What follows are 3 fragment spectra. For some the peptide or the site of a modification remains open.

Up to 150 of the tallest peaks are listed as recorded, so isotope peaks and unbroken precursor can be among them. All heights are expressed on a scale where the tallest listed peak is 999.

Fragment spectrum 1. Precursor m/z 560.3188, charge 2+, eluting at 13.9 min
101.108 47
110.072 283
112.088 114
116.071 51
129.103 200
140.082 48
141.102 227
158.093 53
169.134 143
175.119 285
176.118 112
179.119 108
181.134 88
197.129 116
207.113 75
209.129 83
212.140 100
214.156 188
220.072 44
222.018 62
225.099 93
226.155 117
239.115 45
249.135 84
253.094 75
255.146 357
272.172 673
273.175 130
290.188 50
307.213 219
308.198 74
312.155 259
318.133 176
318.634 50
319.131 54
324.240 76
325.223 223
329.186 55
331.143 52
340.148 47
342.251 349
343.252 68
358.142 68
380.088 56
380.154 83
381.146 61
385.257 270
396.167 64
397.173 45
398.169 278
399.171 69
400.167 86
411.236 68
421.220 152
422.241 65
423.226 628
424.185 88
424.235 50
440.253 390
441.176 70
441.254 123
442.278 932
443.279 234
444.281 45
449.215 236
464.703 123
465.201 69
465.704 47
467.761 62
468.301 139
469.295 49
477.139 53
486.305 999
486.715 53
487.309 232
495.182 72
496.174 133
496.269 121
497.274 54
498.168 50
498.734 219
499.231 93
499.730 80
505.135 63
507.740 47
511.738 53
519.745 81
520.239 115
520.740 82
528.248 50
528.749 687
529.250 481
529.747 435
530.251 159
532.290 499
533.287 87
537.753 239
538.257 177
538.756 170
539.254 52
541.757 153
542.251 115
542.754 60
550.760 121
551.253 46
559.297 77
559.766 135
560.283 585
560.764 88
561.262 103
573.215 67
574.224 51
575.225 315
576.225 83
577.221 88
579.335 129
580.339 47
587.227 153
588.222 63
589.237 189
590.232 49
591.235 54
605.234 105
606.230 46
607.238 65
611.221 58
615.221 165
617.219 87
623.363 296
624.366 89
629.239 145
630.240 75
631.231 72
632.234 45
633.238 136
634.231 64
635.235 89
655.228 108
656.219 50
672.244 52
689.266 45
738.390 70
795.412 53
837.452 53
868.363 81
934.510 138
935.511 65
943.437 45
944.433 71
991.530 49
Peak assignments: 101.11 a1 | 110.07 imm. H | 112.09 imm. R-NH3 | 158.09 y1-NH3 | 175.12 y1 | 209.13 b2-NH3 | 226.16 b2 | 255.15 y2-NH3 | 272.17 y2 | 273.18 y2 iso1 | 307.21 b3-H2O | 308.20 b3-NH3 | 325.22 b3 | 385.26 y3 | 486.31 y4 | 487.31 y4 iso1 | 496.27 y8^2+ | 623.36 y5 | 624.37 y5 iso1 | 795.41 y6 | 991.53 y8
Suggested sequence: KPVD[+57.0215]HTLPR (prob. 35%) / KPVDH[+57.0215]TLPR (prob. 20%) / K[+57.0215]PVDHTLPR (prob. 10%) / [+57.0215]-KPVDHTLPR (prob. 5%)

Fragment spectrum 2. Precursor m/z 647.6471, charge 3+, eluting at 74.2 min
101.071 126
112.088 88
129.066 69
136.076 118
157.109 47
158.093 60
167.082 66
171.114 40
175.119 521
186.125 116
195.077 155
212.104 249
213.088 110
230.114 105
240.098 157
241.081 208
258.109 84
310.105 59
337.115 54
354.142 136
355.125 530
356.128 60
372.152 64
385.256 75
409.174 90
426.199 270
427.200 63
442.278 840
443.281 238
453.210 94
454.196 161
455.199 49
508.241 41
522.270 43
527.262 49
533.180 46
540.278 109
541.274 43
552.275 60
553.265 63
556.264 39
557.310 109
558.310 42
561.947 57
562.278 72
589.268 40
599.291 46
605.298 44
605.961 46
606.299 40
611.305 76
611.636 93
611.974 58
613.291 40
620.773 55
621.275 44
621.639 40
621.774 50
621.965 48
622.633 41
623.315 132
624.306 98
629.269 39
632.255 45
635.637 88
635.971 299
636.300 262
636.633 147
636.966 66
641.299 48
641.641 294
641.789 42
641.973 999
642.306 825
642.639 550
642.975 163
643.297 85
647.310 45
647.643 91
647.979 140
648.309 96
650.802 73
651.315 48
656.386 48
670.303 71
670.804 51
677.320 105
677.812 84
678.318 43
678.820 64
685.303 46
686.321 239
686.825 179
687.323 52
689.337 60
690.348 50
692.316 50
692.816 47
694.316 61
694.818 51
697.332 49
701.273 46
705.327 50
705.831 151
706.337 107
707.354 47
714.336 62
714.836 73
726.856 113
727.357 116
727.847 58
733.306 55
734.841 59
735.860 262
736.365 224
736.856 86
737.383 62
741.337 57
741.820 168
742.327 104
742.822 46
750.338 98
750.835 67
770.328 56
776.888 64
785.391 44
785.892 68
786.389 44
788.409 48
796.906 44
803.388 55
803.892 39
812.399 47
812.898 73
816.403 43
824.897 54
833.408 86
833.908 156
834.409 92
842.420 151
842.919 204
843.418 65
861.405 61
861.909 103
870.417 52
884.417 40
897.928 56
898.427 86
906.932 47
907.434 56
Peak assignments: no assignments
Suggested sequence: unidentified

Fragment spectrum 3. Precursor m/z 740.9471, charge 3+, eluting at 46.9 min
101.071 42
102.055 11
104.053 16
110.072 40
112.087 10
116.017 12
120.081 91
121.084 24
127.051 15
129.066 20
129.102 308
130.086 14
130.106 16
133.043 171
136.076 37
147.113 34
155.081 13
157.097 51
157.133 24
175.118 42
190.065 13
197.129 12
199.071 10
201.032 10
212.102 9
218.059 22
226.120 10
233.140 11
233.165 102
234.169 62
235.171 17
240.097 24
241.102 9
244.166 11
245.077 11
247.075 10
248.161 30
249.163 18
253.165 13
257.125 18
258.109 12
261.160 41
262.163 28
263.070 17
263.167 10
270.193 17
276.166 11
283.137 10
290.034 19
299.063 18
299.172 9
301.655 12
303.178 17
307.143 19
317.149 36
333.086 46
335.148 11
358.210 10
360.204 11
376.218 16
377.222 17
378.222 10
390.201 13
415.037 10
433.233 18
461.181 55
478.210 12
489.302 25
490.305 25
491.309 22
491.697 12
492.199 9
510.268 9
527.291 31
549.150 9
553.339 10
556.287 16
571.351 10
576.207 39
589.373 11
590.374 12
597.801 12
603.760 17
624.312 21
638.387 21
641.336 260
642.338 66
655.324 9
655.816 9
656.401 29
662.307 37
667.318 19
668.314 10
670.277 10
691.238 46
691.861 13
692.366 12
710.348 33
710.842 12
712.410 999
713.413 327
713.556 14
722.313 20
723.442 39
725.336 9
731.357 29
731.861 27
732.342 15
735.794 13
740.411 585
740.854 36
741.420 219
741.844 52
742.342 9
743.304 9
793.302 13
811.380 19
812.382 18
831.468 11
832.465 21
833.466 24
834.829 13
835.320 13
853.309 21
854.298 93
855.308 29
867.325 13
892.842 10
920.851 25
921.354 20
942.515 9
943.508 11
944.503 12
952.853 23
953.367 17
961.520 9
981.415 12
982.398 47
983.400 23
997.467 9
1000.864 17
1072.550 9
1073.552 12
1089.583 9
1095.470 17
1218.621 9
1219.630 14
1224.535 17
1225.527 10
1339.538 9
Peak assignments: 102.06 imm. E | 104.05 imm. M | 129.10 a2 | 130.09 y1-NH3 | 130.11 a2 iso1 | 133.04 imm. C(cam) | 136.08 imm. Y | 147.11 y1 | 157.10 b2 | 307.14 y2 | 333.09 C[+57.0215]GD internal | 461.18 y4 | 491.70 y8^2+ | 492.20 y8^2+ iso1 | 576.21 y5 | 603.76 y10-H2O^2+ | 670.28 y11^2+ | 691.24 y6 | 735.79 y12^2+ | 793.30 y13^2+ | 854.30 y7 | 855.31 y7 iso1 | 920.85 y16-CH4SO^2+ | 921.35 y16-CH4SO^2+ iso1 | 952.85 y16^2+ | 982.40 y8 | 983.40 y8 iso1 | 1095.47 y9 | 1224.54 y10 | 1225.53 y10 iso1 | 1339.54 y11
Suggested sequence: GVC[+57.0215]GDM[+15.9949]DMDEIKYDDGN[-17.0265]C[+57.0215]K (prob. 65%) / GVC[+57.0215]GDMDM[+15.9949]DEIKYDDGN[-17.0265]C[+57.0215]K (prob. 5%)

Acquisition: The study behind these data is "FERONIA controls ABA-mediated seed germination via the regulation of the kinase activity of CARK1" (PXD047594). Origin (species): Arabidopsis thaliana. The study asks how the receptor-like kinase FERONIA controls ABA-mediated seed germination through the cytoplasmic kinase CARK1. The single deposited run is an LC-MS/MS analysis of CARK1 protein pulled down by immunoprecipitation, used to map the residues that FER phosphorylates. IP pull-down proteins on beads denatured in GdmCl, filter-aided trypsin digestion (10 kDa), C18 stage-tip desalting; nanoLC C18 90 min gradient on Q Exactive HF-X, positive DDA top-20 HCD. Recorded for this sample: material: immunoprecipitated protein; extract: immunoprecipitation, tryptic digest. The peptides result from digestion with trypsin. Precursors were fragmented using HCD.